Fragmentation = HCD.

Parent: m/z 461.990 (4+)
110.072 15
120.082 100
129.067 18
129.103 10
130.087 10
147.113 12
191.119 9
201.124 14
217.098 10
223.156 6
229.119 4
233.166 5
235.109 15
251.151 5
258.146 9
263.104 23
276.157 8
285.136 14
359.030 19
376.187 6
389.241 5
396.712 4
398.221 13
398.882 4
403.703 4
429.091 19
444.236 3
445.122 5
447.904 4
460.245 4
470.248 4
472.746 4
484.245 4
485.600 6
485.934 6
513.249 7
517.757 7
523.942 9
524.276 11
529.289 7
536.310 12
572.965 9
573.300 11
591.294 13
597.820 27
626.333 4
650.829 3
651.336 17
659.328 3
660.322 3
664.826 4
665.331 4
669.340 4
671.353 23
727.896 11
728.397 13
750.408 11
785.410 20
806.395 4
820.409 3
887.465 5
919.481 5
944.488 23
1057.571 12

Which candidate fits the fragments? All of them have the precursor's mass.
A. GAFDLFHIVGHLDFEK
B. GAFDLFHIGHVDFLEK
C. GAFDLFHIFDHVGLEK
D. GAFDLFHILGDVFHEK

B fits best.

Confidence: 0.99
Peak labels:
110.07,imm. H
120.08,imm. F
129.07,b(2)
129.10,y(1)-H2O
130.09,y(1)-NH3
147.11,y(1)
201.12,DL-CO internal
223.16,HI-CO internal
229.12,DL internal
235.11,FD-CO internal
251.15,HI internal
258.15,y(2)-H2O
263.10,FD internal
276.16,y(2)
285.14,FH internal
376.19,FDL internal
389.24,y(3)
398.22,LFH internal
398.88,y(10)^3
444.24,y(7)^2
447.90,y(11)^3
472.75,y(8)^2
485.60,y(12)^3
485.93,y(12)^3 M+1
513.25,DLFH internal
529.29,y(9)^2
536.31,y(4)
572.97,y(14)^3
573.30,y(14)^3 M+1
597.82,y(10)^2
651.34,y(5)
671.35,y(11)^2
727.90,y(12)^2
728.40,y(12)^2 M+1
750.41,y(6)
887.47,y(7)
944.49,y(8)
1057.57,y(9)